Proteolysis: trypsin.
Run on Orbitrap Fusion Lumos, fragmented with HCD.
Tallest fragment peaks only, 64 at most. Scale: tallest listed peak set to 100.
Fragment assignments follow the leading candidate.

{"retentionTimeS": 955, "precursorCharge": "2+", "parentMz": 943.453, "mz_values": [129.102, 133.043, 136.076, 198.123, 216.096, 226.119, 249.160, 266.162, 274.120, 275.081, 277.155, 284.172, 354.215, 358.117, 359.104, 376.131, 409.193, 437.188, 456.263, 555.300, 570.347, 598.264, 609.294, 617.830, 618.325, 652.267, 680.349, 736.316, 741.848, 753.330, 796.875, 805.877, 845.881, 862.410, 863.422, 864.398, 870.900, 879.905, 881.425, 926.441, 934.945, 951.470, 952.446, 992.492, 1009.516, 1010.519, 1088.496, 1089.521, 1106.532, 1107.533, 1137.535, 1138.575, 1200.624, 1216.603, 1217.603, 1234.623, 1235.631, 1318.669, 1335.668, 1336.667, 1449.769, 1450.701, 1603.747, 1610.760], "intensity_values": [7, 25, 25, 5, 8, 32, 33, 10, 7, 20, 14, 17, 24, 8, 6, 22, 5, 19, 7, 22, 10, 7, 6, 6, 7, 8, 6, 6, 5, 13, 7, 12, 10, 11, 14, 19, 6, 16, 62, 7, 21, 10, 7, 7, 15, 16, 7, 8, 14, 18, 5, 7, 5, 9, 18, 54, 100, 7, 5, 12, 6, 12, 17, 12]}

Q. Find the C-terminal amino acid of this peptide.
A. K, lysine.

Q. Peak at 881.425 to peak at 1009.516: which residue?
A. The difference is 128.091, which corresponds to lysine (K), residue mass 128.095.

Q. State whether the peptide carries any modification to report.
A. Yes, it carries carbamidomethylation on C3.

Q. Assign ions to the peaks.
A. {"284.17": "y2 +HK", "555.30": "y4 +RD", "881.43": "y7 +PND", "1009.52": "y8 +K", "1234.62": "y10 +PQ", "617.83": "y10^2", "1335.67": "y11 +T", "277.16": "b2 +YL", "437.19": "b3 +C(cam)", "652.27": "b5 +NT", "129.10": "y1-18", "266.16": "y2-18", "863.42": "y7-18", "864.40": "y7-17", "992.49": "y8-17", "1216.60": "y10-18", "1217.60": "y10-17", "609.29": "y10-17^2", "1318.67": "y11-17", "796.88": "y13-17^2", "249.16": "a2", "409.19": "a3", "934.95": "precursor-17^2", "198.12": "int. PQ-28", "216.10": "int. NT", "226.12": "int. PQ", "274.12": "int. LC(cam)", "275.08": "int. C(cam)N", "354.22": "int. PQK", "358.12": "int. C(cam)NT-18", "376.13": "int. C(cam)NT", "133.04": "Imm-C(cam)", "136.08": "Imm-Y", "1010.52": "y8 M+1"}

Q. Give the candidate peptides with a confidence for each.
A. YLC(cam)NTPQKPNDRDHK (secure)

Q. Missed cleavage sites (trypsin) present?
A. 1; cleavage was missed after R12.

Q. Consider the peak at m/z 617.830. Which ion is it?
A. mz=617.830; ion=y10^2; description=the last 10 residues (PQKPNDRDHK), charge 2+